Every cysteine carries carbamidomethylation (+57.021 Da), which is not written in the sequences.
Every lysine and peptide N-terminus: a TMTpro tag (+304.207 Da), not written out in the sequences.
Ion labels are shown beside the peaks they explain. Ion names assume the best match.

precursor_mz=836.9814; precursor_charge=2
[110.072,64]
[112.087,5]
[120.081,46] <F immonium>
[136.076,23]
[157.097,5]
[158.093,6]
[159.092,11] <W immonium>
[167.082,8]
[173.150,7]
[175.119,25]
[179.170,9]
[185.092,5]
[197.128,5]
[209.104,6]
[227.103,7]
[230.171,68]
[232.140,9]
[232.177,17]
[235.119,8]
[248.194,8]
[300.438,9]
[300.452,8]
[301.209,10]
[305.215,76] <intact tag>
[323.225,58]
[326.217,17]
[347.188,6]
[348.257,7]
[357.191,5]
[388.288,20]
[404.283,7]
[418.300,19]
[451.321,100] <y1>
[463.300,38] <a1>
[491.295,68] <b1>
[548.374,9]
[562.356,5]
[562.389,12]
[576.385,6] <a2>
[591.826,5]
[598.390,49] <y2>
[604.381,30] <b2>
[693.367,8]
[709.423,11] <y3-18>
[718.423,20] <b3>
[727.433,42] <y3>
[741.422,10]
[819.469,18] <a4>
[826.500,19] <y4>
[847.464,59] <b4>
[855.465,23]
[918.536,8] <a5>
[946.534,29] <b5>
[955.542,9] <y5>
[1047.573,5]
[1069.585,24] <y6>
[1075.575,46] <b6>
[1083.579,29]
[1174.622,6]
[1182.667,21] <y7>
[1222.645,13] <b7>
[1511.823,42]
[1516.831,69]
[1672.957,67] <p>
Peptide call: WLNEVEFK
Posterior probability: 0.99
Other contenders: none
Theoretical neutral mass: 1671.9481 Da
Error: +0.1 ppm
Share of listed intensity explained: 55%
Protein: Dystrophin (DMD, P11532)
Protein positions: 1281-1288
Measured neutral mass: 1671.948 Da
Order not shown by the fragments: none

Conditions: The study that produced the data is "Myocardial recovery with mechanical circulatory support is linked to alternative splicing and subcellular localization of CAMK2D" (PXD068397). Derived from Homo sapiens. Proteolysis was carried out with trypsin. The peptides were measured on Q Exactive HF-X. Fragments with a clear isotope pattern were recalculated as singly charged ions.